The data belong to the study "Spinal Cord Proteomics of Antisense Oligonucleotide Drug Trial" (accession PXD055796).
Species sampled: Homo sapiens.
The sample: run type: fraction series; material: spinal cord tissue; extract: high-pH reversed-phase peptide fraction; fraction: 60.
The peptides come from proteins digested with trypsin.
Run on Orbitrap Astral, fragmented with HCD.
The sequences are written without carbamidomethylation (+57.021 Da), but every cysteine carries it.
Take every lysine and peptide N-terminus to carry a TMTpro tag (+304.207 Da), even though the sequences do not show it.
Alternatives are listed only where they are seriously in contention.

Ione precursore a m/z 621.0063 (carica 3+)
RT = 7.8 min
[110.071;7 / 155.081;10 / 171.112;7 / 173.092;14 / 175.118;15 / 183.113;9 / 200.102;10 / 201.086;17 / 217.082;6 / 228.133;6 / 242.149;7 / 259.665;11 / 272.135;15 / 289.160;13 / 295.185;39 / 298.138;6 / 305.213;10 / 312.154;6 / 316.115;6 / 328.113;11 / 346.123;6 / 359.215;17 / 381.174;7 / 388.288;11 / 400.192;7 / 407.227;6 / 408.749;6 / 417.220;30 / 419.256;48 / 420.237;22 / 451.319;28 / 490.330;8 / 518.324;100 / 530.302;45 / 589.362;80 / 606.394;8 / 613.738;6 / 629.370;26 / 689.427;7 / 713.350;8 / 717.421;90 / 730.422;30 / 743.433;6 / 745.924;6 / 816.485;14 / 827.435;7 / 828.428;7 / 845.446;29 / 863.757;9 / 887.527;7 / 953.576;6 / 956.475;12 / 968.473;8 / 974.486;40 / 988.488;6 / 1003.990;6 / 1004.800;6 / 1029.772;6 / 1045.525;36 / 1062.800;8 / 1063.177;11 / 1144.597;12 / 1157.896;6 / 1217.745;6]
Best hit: NVAQVAEDTVLQNR
Confidence: 0.99
Precursor error: -3.0 ppm
Intensity explained: 72%
Backbone bonds with an ion: 13 of 13
From protein: Talin-2 (TLN2, Q9Y4G6)
Species: Homo sapiens
Neutral mass: 1859.997 Da
Order not shown by the fragments: none
Identified fragments:
- 171.112: int. VA
- 173.092: int. AE-CO
- 175.118: y1
- 200.102: int. AQ
- 201.086: int. AE
- 217.082: int. DT
- 228.133: int. QV
- 242.149: int. LQ
- 272.135: y2-NH3
- 289.160: y2
- 305.213: cleaved tag
- 316.115: int. AED
- 328.113: int. EDT-H2O
- 346.123: int. EDT
- 400.192: y3-NH3
- 417.220: y3
- 419.256: b1
- 490.330: a2
- 518.324: b2
- 530.302: y4
- 589.362: b3
- 629.370: y5
- 689.427: a4
- 717.421: b4
- 730.422: y6
- 816.485: b5
- 827.435: y7-H2O
- 828.428: y7-NH3
- 845.446: y7
- 887.527: b6
- 956.475: y8-H2O
- 974.486: y8
- 1045.525: y9
- 1144.597: y10